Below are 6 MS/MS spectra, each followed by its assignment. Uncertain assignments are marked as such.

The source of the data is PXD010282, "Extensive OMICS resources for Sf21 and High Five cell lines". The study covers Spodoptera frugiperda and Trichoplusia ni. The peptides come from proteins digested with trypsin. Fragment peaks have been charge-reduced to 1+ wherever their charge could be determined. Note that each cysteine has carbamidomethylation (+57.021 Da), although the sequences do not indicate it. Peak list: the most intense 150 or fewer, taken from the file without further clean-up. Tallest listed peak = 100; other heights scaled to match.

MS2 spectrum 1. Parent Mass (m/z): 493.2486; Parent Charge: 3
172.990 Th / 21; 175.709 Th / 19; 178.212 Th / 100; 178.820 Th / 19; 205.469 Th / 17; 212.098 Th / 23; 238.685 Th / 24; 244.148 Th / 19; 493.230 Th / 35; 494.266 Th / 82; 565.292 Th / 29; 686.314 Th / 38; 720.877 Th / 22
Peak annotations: 565.29 -> y5; 686.31 -> b6
Candidate: TDRPSEVQTAM[Oxidation]VK
Chance of being right: 60%
Neutral mass: 1476.724 Da

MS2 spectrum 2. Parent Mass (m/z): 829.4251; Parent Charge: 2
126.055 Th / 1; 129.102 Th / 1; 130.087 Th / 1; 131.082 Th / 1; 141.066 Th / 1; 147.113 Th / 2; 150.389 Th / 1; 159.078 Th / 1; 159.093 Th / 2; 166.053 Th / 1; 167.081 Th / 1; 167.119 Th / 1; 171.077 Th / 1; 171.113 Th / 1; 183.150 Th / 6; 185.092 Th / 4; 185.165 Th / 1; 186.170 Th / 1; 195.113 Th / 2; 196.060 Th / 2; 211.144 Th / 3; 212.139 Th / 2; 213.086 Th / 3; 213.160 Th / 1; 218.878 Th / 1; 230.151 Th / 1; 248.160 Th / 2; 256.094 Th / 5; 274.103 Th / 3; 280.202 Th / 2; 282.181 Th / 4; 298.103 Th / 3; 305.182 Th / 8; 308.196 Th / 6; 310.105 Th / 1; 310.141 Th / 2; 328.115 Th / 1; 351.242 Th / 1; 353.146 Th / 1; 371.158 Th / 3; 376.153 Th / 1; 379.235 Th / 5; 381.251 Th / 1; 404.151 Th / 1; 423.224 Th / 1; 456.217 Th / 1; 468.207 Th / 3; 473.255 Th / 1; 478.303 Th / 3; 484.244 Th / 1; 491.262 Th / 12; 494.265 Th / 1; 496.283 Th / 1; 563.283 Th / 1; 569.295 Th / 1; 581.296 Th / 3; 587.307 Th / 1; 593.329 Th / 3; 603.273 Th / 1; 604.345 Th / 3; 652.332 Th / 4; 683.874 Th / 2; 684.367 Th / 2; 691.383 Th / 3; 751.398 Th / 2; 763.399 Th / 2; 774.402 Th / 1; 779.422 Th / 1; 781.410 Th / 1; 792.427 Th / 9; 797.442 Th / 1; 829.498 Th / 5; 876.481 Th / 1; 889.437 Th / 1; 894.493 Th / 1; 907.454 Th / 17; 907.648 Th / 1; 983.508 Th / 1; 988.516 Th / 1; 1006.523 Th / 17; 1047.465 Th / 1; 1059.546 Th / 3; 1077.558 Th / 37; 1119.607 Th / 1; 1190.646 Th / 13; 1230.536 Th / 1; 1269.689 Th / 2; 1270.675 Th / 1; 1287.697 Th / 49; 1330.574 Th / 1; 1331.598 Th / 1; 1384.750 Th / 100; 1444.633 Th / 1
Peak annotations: 147.11 -> y1; 248.16 -> y2; 305.18 -> y3; 491.26 -> y4; 604.35 -> y5; 691.38 -> y6; 792.43 -> y7; 907.45 -> y8; 1006.52 -> y9; 1077.56 -> y10; 1190.65 -> y11; 1287.70 -> y12; 1384.75 -> y13; 159.08 -> b2; 274.10 -> b3; 371.16 -> b4; 468.21 -> b5; 581.30 -> b6; 652.33 -> b7; 751.40 -> b8; 129.10 -> y1-H2O; 130.09 -> y1-NH3; 230.15 -> y2-H2O; 473.26 -> y4-H2O; 889.44 -> y8-H2O; 988.52 -> y9-H2O; 1059.55 -> y10-H2O; 587.31 -> y11-NH3^2; 1269.69 -> y12-H2O; 1270.68 -> y12-NH3; 683.87 -> y13-H2O^2; 684.37 -> y13-NH3^2; 141.07 -> b2-H2O; 256.09 -> b3-H2O; 353.15 -> b4-H2O; 563.28 -> b6-H2O; 131.08 -> a2; 167.12 -> int(PP-CO); 171.11 -> int(AV); 183.15 -> int(PI-CO); 185.09 -> int(DP-CO); 195.11 -> int(PP); 211.14 -> int(PI); 213.09 -> int(DP); 282.18 -> int(PIA); 308.20 -> int(PPI); 310.14 -> int(DPP); 379.24 -> int(PPIA); 381.25 -> int(PIAV); 423.22 -> int(DPPI); 478.30 -> int(PPIAV); 593.33 -> int(PPIAVD); 159.09 -> W immonium
Candidate: ASDPPIAVDTSLWGTK
Chance of being right: 99%
Modified residues: none; Precursor error: -0.2 ppm; Explained intensity: 90%; Neutral mass: 1656.836 Da; Residues whose order the peaks leave open: A1-S2

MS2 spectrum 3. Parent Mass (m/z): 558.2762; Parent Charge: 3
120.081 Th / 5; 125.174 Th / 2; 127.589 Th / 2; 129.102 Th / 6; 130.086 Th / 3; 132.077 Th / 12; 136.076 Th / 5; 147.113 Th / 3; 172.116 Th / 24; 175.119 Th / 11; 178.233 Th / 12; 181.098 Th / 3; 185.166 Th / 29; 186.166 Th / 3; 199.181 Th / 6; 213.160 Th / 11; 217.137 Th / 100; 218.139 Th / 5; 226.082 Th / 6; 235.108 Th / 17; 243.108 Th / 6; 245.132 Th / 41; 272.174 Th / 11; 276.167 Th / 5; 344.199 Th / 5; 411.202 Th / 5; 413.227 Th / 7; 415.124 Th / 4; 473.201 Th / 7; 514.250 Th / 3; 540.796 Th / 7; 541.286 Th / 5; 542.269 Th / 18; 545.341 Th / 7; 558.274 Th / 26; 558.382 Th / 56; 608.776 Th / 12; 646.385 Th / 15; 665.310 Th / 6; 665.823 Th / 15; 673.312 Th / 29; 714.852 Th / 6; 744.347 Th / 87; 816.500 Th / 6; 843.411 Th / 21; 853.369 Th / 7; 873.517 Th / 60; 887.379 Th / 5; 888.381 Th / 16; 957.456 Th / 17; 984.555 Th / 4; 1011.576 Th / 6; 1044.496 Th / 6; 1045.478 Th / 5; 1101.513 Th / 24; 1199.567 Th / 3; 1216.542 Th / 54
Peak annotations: 175.12 -> y1; 276.17 -> y2; 413.23 -> y3; 542.27 -> y4; 673.31 -> y5; 744.35 -> y6; 843.41 -> y7; 957.46 -> y8; 1044.50 -> y9; 1101.51 -> y10; 1216.54 -> y11; 608.78 -> y11^2; 665.31 -> y12^2; 714.85 -> y13^2; 245.13 -> b2; 344.20 -> b3; 217.14 -> a2; 558.27 -> p^3; 185.17 -> int(IV-CO); 213.16 -> int(IV); 218.14 -> a2 13C
Candidate: MIVIDGSNVAMEHTR
Chance of being right: 99%
Modified residues: none; Precursor error: -0.3 ppm; Explained intensity: 59%; Neutral mass: 1671.807 Da; Residues whose order the peaks leave open: M1-I2

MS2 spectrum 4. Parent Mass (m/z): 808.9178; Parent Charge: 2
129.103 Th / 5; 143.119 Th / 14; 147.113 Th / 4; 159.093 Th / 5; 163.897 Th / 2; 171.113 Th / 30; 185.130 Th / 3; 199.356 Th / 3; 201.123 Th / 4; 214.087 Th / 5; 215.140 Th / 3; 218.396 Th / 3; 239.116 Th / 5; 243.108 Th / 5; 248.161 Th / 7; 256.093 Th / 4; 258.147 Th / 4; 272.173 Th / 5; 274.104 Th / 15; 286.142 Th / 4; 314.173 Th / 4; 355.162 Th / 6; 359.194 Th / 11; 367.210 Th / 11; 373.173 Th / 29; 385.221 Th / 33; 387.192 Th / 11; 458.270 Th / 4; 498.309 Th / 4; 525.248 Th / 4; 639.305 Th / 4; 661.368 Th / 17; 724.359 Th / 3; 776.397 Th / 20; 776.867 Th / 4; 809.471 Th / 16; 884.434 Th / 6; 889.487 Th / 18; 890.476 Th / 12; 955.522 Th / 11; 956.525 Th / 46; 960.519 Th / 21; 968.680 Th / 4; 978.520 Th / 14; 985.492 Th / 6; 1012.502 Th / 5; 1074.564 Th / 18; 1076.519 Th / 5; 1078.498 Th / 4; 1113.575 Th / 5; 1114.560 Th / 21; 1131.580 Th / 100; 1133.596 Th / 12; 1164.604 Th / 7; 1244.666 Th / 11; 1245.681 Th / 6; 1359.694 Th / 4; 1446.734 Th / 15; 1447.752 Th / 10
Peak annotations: 147.11 -> y1; 248.16 -> y2; 385.22 -> y3; 498.31 -> y4; 661.37 -> y5; 776.40 -> y6; 889.49 -> y7; 960.52 -> y8; 1074.56 -> y9; 1131.58 -> y10; 1244.67 -> y11; 1359.69 -> y12; 1446.73 -> y13; 171.11 -> b2; 258.15 -> b3; 373.17 -> b4; 129.10 -> y1-H2O; 367.21 -> y3-H2O; 1113.58 -> y10-H2O; 1114.56 -> y10-NH3; 355.16 -> b4-H2O; 639.31 -> b7-H2O; 143.12 -> a2; 185.13 -> int(AL); 239.12 -> int(HT); 243.11 -> int(GNA); 256.09 -> int(ASD-H2O); 274.10 -> int(ASD); 286.14 -> int(DIG); 387.19 -> int(ASDI)
Candidate: VASDIGNALDYLHTK
Chance of being right: 99%
Modified residues: none; Precursor error: +0.3 ppm; Explained intensity: 67%; Neutral mass: 1615.821 Da; Residues whose order the peaks leave open: V1-A2

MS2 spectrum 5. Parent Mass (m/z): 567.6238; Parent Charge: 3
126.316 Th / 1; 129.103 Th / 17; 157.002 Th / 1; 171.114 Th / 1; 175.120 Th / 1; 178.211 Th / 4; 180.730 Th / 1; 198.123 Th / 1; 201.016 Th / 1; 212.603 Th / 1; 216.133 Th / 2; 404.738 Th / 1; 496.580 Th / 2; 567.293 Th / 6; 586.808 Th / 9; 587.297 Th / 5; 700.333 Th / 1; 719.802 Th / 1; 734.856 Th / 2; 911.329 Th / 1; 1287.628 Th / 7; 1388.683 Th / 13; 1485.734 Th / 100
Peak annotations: 175.12 -> y1; 586.81 -> y11^2; 1287.63 -> y12; 1388.68 -> y13; 1485.73 -> y14; 216.13 -> b2; 734.86 -> y14-NH3^2; 198.12 -> b2-H2O
Candidate: SKPTDGSTRPEDALAR
Chance of being right: 90%
Modified residues: none; Precursor error: +0.4 ppm; Explained intensity: 75%; Neutral mass: 1699.850 Da; Residues whose order the peaks leave open: S1-K2, G6-A15

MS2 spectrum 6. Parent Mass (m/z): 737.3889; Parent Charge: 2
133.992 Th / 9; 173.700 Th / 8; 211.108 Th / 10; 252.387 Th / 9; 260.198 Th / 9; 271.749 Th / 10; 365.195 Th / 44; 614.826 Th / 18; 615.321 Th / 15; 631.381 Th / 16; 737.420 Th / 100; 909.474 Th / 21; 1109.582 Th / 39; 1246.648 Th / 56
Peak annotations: 260.20 -> y2; 631.38 -> y6; 909.47 -> y8; 1109.58 -> y10; 1246.65 -> y11; 365.20 -> b3; 614.83 -> y11-H2O^2; 211.11 -> b2-NH3
Candidate: VQHTVYDGQSVLK
Chance of being right: 90%
Modified residues: none; Precursor error: +0.6 ppm; Explained intensity: 59%; Neutral mass: 1472.763 Da; Residues whose order the peaks leave open: V1-Q2, T4-V5, Y6-D7, G8-V11, L12-K13